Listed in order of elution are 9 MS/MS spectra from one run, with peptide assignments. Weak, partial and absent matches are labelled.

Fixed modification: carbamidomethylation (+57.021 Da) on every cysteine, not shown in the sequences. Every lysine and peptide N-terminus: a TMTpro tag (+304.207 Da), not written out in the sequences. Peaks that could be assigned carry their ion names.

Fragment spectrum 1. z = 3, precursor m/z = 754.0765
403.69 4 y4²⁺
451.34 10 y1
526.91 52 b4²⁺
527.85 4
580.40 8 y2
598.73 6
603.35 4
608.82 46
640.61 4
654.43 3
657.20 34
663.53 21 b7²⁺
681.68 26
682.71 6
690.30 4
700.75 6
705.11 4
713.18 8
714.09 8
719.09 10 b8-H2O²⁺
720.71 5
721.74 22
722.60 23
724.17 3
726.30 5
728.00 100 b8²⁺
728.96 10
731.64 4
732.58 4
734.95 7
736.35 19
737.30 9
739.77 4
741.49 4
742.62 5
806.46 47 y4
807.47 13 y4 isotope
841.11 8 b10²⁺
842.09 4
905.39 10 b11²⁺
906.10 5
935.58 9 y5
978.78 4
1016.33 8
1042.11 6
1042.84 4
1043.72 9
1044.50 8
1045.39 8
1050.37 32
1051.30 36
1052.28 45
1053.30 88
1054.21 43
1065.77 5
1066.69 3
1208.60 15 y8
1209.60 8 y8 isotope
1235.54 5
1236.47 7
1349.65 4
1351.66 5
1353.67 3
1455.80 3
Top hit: KAEN[Deamidated]GSEEPEEK
Assignment confidence: almost certain, 98%
Could also be: none
Modifications: deamidation on N4
Stretches of unproven order: K1-N4, G5-E7, P9-E10

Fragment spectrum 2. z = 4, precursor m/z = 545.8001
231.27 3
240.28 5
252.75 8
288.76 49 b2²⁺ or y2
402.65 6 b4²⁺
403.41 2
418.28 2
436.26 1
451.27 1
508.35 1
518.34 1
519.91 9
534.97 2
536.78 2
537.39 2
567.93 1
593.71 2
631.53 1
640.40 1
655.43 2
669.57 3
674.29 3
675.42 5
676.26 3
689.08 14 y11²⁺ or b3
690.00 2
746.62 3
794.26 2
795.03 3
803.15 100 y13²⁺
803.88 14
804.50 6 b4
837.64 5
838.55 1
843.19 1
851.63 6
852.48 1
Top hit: R[Deamidated]NLDIERPTYTNLNR
Assignment confidence: less likely, 10%
Could also be: RNLDIERPTYTNLN[Deamidated]R (less likely, 10%); RN[Deamidated]LDIERPTYTNLNR (less likely, 10%); something unlisted (more likely than not, 70%)

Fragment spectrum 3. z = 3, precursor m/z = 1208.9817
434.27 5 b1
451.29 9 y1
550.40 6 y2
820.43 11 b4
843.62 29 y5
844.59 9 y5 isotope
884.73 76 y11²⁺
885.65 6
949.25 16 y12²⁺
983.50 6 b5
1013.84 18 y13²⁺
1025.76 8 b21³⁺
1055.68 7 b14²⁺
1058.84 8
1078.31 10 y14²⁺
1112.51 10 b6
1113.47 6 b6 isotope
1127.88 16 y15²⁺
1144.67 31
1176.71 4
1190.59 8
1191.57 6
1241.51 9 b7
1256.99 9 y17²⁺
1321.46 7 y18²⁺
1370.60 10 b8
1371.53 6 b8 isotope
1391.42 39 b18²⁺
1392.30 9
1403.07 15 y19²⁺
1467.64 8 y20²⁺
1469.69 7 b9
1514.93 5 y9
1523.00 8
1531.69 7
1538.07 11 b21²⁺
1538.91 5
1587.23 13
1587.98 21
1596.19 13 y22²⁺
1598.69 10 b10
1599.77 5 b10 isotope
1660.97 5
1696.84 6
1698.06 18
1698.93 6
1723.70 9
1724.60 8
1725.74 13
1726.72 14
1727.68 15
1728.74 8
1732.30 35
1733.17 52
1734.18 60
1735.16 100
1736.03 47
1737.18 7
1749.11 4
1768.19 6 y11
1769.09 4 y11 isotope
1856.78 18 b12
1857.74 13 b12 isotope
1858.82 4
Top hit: EEQEYEEEVEEEPRPAAKPPVVK selected as M+1
Assignment confidence: almost certain, 99%
Could also be: none
Modifications: only the fixed ones
Stretches of unproven order: E2-Q3, P13-R14, P15-K18, P19-V21

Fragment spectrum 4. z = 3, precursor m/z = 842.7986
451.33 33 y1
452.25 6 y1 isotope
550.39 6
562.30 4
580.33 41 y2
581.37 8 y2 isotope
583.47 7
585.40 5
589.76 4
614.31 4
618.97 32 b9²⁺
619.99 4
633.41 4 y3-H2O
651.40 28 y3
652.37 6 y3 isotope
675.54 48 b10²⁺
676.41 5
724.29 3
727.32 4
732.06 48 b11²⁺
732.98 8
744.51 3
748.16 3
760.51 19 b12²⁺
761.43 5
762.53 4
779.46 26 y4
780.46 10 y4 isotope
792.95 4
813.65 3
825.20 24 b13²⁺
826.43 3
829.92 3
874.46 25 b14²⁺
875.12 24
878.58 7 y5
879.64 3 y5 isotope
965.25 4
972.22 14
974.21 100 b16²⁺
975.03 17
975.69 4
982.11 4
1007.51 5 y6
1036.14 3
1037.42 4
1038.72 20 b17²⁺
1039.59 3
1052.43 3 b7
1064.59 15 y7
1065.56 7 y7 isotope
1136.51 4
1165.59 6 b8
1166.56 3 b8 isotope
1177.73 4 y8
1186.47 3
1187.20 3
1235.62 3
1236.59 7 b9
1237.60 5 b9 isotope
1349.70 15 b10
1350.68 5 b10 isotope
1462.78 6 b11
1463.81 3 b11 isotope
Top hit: STIN[Deamidated]ESDIAILGEVQAEK
Assignment confidence: highly likely, 85%
Could also be: something unlisted (less likely, 15%)
Modifications: deamidation on N4
Stretches of unproven order: S1-D7

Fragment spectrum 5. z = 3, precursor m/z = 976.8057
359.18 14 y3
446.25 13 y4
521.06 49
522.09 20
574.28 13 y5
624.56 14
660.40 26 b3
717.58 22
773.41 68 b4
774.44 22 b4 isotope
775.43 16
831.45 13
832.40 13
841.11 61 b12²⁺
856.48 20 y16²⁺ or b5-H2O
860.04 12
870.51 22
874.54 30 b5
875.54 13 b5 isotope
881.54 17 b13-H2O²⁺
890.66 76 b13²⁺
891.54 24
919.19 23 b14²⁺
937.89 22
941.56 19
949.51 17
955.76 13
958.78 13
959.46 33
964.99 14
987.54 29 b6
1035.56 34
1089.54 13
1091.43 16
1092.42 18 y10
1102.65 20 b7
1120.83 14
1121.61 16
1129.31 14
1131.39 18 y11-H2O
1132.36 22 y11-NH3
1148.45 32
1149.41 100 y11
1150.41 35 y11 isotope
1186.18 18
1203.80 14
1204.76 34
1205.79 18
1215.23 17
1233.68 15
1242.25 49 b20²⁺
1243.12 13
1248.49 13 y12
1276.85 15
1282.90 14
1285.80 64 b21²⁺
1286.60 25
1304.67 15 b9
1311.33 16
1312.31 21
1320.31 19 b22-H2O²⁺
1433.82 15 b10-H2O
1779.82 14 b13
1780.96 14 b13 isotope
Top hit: ELLLTLDDSFNDVGSDN[Deamidated]SNQSSPR
Assignment confidence: highly likely, 85%
Could also be: ELLLTLDDSFNDVGSDNSN[Deamidated]QSSPR (less likely, 10%)
Modifications: deamidation on N17
Stretches of unproven order: E1-L3, D8-S9, F10-D12, S15-N19, S22-R24

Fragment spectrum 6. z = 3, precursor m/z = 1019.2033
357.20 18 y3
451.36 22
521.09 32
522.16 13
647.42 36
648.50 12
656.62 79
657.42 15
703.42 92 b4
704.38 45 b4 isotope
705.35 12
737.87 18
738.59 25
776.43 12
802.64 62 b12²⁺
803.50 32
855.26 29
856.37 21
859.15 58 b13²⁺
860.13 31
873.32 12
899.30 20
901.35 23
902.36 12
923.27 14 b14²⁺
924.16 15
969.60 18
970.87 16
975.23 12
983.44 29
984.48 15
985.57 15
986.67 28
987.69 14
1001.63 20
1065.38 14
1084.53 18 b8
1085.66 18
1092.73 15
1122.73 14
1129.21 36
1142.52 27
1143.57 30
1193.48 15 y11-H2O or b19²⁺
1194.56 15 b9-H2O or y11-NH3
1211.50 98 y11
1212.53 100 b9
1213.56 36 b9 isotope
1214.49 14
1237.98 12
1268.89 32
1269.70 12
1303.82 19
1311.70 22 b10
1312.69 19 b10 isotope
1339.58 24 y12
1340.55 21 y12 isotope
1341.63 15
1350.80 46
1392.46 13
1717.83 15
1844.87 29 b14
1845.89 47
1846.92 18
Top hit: AIDVPGQVQVYELQPSNLEADQPLQ
Assignment confidence: highly likely, 90%
Could also be: none
Modifications: only the fixed ones
Stretches of unproven order: A1-V4, P5-V8, Y11-E12, P15-Q22, P23-Q25

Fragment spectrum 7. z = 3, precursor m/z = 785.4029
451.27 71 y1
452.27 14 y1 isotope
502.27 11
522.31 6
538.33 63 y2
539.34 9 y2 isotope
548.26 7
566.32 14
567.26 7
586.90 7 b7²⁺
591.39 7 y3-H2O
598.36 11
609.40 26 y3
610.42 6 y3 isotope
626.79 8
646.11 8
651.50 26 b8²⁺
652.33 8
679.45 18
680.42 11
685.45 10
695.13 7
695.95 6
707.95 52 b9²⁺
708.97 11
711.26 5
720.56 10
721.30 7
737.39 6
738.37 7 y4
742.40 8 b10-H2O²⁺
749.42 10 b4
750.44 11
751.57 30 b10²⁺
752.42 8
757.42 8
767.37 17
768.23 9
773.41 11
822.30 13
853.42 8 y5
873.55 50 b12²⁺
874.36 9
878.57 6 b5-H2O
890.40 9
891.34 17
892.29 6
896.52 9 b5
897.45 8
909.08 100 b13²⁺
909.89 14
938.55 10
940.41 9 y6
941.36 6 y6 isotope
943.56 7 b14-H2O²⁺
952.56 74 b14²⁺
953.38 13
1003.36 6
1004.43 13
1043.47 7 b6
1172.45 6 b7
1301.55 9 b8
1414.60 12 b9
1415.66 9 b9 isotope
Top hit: N[Deamidated]SIEFFEEISDEASK
Assignment confidence: highly likely, 95%
Could also be: none
Modifications: deamidation on N1
Stretches of unproven order: N1-E4

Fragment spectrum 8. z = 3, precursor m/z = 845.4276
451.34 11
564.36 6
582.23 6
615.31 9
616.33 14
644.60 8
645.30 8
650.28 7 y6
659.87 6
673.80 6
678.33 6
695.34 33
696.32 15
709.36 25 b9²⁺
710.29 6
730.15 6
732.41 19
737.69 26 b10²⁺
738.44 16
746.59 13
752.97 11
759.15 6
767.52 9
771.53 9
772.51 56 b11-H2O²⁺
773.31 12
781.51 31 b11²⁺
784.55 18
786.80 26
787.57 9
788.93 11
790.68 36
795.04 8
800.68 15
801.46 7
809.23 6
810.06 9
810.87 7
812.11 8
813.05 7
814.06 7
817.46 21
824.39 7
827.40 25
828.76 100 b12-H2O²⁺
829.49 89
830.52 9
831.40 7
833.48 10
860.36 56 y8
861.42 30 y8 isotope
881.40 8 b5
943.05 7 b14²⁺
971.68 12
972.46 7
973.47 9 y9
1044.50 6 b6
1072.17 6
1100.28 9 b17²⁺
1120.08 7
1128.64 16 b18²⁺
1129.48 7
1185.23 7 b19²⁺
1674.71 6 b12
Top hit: VTVNYYDEEGSIPIDQAGLF
Assignment confidence: highly likely, 90%
Could also be: none
Modifications: only the fixed ones
Stretches of unproven order: V1-Y5, D7-E9, P13-I14, D15-A17

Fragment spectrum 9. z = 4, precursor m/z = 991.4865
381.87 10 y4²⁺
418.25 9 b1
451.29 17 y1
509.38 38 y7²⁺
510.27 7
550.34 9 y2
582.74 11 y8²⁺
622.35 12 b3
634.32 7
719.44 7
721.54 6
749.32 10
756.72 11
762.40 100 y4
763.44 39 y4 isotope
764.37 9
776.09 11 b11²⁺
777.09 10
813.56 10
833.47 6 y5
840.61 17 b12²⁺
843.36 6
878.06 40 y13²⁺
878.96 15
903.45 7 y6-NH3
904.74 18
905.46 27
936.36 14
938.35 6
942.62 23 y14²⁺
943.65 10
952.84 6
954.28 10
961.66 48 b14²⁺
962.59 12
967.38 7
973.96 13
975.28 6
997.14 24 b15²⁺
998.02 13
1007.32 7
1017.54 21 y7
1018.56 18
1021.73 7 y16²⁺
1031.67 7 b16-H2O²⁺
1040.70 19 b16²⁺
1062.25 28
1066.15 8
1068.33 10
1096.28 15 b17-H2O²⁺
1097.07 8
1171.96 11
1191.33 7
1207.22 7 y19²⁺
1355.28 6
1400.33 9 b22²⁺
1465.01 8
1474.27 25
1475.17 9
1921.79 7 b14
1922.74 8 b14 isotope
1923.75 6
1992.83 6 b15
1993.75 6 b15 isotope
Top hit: IGFPETTEEELEEIASEN[Deamidated]SDCIFPSAPDVK
Assignment confidence: highly likely, 90%
Could also be: none
Modifications: deamidation on N18
Stretches of unproven order: G2-F3, P4-L11, E13-I14, N18-I22, P24-S25, P27-D28

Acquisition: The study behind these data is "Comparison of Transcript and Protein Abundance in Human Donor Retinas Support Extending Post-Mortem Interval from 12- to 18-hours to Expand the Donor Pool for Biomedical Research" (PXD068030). Species of origin: Homo sapiens. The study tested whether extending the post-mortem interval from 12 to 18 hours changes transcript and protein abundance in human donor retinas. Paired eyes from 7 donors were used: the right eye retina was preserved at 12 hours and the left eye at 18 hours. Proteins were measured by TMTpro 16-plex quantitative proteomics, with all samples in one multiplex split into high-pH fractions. Experimental condition: material: retina (macular punch inferior to fovea); mixed in multiplex: post-mortem interval 12 h and 18 h, 7 donors; fraction: high pH fraction 21% acetonitrile. Proteins were cut into peptides with trypsin. MS instrument: Orbitrap Eclipse | fragmentation: CID. Fragments were measured at unit resolution, so match them within 0.5 m/z.